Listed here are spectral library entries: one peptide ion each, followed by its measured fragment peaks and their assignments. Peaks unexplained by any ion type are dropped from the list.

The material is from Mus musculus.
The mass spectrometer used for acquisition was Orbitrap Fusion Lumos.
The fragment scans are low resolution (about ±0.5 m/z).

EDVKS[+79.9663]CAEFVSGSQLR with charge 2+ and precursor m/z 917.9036
{175.1, 456} "y1"
{217.1, 117} "a2"
{227.1, 422} "b2-H2O"
{245.0, 752} "b2"
{288.2, 351} "y2"
{316.2, 125} "a3"
{326.2, 121} "b3-H2O"
{399.1, 119} "y3-NH3"
{538.3, 175} "y10-H2O²⁺"
{541.2, 176} "b5-H3PO4"
{629.3, 267} "y6-H2O"
{647.3, 834} "y6"
{648.2, 344} "y6 iso1"
{697.2, 213} "y13-H3PO4²⁺"
{746.4, 626} "y7 or y13²⁺"
{893.4, 1000} "y8"
{894.3, 473} "y8 iso1"
{1022.5, 645} "y9"
{1023.4, 260} "y9 iso1"
{1093.5, 659} "y10"
{1094.6, 333} "y10 iso1"
{1179.5, 140} "y11-NH3"
{1196.4, 922} "y11"
{1197.4, 725} "y11 iso1"
{1265.6, 200} "y12-H3PO4"
Certainty: 0.99

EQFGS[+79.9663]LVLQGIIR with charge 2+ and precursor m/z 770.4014
{270.1, 250} "y2-H2O"
{288.2, 242} "y2"
{387.1, 146} "b3-H2O"
{440.2, 299} "y4-H2O"
{458.1, 249} "y4"
{568.1, 133} "y10²⁺ or y5-H2O"
{681.2, 129} "y6-H2O"
{699.2, 291} "y6"
{798.3, 555} "y7"
{1037.4, 122} "y10-H3PO4"
{1082.5, 1000} "b9"
{1083.4, 517} "b9 iso1"
Certainty: 0.95